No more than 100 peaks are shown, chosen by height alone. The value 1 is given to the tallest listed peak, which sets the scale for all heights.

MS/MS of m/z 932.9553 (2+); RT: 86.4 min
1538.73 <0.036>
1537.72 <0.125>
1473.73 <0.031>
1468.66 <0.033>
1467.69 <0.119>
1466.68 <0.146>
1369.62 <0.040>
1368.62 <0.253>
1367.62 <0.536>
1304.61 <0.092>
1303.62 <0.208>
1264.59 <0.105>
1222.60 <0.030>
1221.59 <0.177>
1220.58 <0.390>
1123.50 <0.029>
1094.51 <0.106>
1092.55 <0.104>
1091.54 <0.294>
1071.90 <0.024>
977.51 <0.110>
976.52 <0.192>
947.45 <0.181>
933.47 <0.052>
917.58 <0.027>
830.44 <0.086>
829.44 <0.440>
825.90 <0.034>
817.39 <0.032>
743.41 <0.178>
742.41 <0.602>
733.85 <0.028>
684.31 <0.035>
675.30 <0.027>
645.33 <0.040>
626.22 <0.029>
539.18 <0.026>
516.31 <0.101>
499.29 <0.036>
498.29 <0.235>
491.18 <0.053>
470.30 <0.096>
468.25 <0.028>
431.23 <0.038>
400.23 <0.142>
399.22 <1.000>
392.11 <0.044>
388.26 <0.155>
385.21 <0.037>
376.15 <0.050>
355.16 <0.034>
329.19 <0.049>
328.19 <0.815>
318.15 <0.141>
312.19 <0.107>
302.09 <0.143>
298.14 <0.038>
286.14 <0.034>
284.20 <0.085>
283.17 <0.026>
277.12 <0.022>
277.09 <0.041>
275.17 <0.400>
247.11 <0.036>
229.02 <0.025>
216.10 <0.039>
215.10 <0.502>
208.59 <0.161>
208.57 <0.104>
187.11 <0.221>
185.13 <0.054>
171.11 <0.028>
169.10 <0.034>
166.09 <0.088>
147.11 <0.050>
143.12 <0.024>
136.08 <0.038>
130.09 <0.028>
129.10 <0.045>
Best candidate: DVLAVM(ox)EDFSPEQLGAK
Match confidence: high, 99%
PTMs: oxidation on M6
Mass error: +1.9 ppm
Bond coverage: 13 of 16
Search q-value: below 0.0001
Measured neutral mass: 1863.896 Da
Annotated peaks: 129.10 y1-H2O, 130.09 y1-NH3, 143.12 int(AV-CO), 147.11 y1, 171.11 int(AV), 185.13 int(LA), 187.11 a2, 215.10 b2, 247.11 int(VM(ox)), 275.17 y3, 277.09 int(M(ox)E), 284.20 int(VLA), 318.15 int(AVM(ox)), 328.19 b3, 329.19 b3 isotope, 355.16 int(PEQ), 376.15 int(VM(ox)E), 388.26 y4, 392.11 int(M(ox)ED), 399.22 b4, 400.23 b4 isotope, 468.25 int(PEQL), 470.30 a5, 491.18 int(VM(ox)ED), 498.29 b5, 499.29 b5 isotope, 516.31 y5, 539.18 int(M(ox)EDF), 645.33 b6, 675.30 y12-H2O 2+, 684.31 y12 2+, 733.85 y13 2+, 742.41 y7, 743.41 y7 isotope, 817.39 y15-NH3 2+, 825.90 y15 2+, 829.44 y8, 830.44 y8 isotope, 976.52 y9, 1091.54 y10, 1092.55 y10 isotope, 1123.50 b10, 1220.58 y11, 1221.59 y11 isotope, 1222.60 y11 2nd isotope, 1303.62 y12-CH4SO, 1367.62 y12, 1368.62 y12 isotope, 1369.62 y12 2nd isotope, 1466.68 y13, 1467.69 y13 isotope, 1473.73 y14-CH4SO, 1537.72 y14, 1538.73 y14 isotope

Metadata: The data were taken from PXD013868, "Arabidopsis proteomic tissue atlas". The biological source of the sample is Arabidopsis thaliana. Recorded for this sample: strain: Columbia-0; genotype: wild type. Digest: trypsin. Tandem mass spectra were obtained on Q Exactive HF by means of HCD fragmentation.